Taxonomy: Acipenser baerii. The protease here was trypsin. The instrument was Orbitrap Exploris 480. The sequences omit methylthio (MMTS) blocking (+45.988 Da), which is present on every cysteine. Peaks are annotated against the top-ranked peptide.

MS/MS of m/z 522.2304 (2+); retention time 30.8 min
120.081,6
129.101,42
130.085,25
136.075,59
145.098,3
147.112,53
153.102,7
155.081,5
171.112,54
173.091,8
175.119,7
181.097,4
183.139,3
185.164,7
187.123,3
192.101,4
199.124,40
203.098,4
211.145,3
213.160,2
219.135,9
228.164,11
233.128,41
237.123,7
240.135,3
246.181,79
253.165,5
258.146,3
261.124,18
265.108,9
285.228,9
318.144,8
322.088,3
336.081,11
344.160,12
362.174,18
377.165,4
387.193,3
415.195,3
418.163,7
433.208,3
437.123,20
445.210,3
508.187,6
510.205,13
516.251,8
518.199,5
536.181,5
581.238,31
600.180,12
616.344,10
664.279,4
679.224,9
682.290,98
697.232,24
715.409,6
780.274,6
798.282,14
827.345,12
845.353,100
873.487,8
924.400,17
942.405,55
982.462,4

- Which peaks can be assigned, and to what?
  * 129.101 = y1-H2O
* 130.085 = y1-NH3
* 136.075 = immonium Y
* 145.098 = internal-TA-CO
* 147.112 = y1
* 155.081 = internal-TA-H2O
* 171.112 = a2
* 173.091 = internal-TA
* 181.097 = b2-H2O
* 233.128 = internal-PY-CO
* 246.181 = y2
* 261.124 = internal-PY
* 322.088 = internal-TAC
* 344.160 = b3-H2O
* 362.174 = b3
* 433.208 = internal-PYTA
* 445.210 = b4-H2O
* 510.205 = y4
* 516.251 = b5-H2O
* 581.238 = y5
* 664.279 = y6-H2O
* 682.290 = y6
* 697.232 = internal-PYTACD
* 780.274 = b7-H2O
* 798.282 = b7
* 827.345 = y7-H2O
* 845.353 = y7
* 924.400 = y8-H2O
* 942.405 = y8

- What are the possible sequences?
  - TPYTACDVK - confident

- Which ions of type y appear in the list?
  y1, y2, y4, y5, y6, y7 and y8.

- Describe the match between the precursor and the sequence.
  The calculated m/z is 522.2305, so the error is -0.1 ppm.

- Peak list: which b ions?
  b3 and b7.

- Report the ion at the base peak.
  m/z 845.353 is y7: the last 7 residues (YTACDVK), charge 1+.